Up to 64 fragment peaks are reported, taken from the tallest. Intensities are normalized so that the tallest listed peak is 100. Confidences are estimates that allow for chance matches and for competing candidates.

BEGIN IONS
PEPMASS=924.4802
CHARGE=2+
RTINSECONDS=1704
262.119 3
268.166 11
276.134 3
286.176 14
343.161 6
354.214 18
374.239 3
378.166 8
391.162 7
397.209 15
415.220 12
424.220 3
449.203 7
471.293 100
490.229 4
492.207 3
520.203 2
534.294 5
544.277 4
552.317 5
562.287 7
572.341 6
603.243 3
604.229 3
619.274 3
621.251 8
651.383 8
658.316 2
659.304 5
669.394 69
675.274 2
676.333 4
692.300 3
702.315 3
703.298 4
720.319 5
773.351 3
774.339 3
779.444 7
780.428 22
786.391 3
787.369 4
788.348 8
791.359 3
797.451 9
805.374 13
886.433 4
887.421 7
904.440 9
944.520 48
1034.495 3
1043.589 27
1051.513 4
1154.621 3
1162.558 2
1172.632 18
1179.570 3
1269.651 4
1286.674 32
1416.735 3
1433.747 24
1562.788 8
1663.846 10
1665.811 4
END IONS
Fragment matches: {"y4": 374.239, "y5": 471.293, "y6": 572.341, "y7": 669.394, "y8": 797.451, "y9": 944.520, "y10": 1043.589, "y11": 1172.632, "y12": 1286.674, "y13": 1433.747, "y14": 1562.788, "y15": 1663.846, "b3": 286.176, "b4": 415.220, "b5": 562.287, "b6": 676.333, "b7": 805.374, "b8": 904.440, "b9": 1051.513, "b10": 1179.570, "y7-H2O": 651.383, "y8-H2O": 779.444, "y8-NH3": 780.428, "y11-H2O": 1154.621, "y12-NH3": 1269.651, "b3-H2O": 268.166, "b4-H2O": 397.209, "b5-H2O": 544.277, "b6-H2O": 658.316, "b6-NH3": 659.304, "b7-H2O": 787.369, "b7-NH3": 788.348, "b8-H2O": 886.433, "b8-NH3": 887.421, "a5": 534.294, "internal FN": 262.119, "internal FQ": 276.134, "internal NEV": 343.161, "internal PGAK": 354.214, "internal TEF": 378.166, "internal EFN": 391.162, "internal QPTP": 424.220, "internal FNEV": 490.229, "internal TEFN": 492.207, "internal EFNE": 520.203, "internal PTPGAK": 552.317}
Call: AITEFNEVFQPTPGAKV, probability 0.99
Theoretical neutral mass: 1846.9465 Da; Bond coverage: 12 of 16; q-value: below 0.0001; Protein: ATP synthase subunit alpha (atpA, Q07405); Observed mass: 1846.946 Da; Stretches of unproven order: A1-I2, G14-V17

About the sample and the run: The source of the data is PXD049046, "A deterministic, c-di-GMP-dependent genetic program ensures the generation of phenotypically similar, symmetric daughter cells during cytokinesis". In terms of species, the sample is from Myxococcus xanthus. Recorded for this sample: material: cells; treatment: biotin 100 µM and cephalexin 35 µg/ml; time: 4 h; medium: 1% CTT liquid medium; extract: streptavidin enrichment of biotinylated proteins, on-bead tryptic digest. Proteolytic enzyme: trypsin. The instrument in this experiment was Orbitrap Exploris 480; ions were fragmented by HCD.